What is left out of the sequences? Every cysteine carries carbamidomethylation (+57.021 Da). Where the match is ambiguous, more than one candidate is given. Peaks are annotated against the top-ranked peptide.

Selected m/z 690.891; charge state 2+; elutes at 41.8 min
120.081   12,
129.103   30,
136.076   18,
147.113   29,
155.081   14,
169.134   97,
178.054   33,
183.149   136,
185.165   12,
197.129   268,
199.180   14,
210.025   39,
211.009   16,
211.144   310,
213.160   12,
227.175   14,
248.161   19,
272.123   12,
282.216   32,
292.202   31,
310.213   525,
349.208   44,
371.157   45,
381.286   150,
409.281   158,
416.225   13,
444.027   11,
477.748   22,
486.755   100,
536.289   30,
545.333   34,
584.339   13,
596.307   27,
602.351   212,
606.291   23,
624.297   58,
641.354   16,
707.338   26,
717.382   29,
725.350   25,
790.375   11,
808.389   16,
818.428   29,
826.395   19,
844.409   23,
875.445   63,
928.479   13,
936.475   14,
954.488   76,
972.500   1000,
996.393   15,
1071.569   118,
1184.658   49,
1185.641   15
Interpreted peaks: y1 +K at 147.113; y2 +T at 248.161; y3 +T at 349.208; y5 +PV at 545.333; y6 +G at 602.351; y7 +D at 717.382; y8 +T at 818.428; y9 +G at 875.445; y10 +P at 972.500; y10(2+) at 486.755; y11 +V at 1071.569; y11(2+) at 536.289; y12 +I at 1184.658; y13(2+) +P at 641.354; b2 +VP at 197.129; b3 +I at 310.213; b4 +V at 409.281; y1-H2O at 129.103; y6-H2O at 584.339; y10-H2O at 954.488; y10-H2O(2+) at 477.748; b3-H2O at 292.202; a2 at 169.134; a3 at 282.216; a4 at 381.286; internal-PG at 155.081; internal-PI-CO at 183.149; internal-IV-CO at 185.165; internal-PI at 211.144; internal-IV at 213.160; internal-PGTD at 371.157
Proposed peptide: VPIVPGTDGPVTTK, confident
PTMs: none; Formula: C62H105N15O20; Calculated monoisotopic mass: 1379.7660 Da; Matched intensity: 89%; Bonds covered: 12 of 13; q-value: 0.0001; Neutral mass: 1379.767 Da; Residues whose order the peaks leave open: P10-V11

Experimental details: Protein cleavage by trypsin. These are HCD spectra acquired on Q Exactive.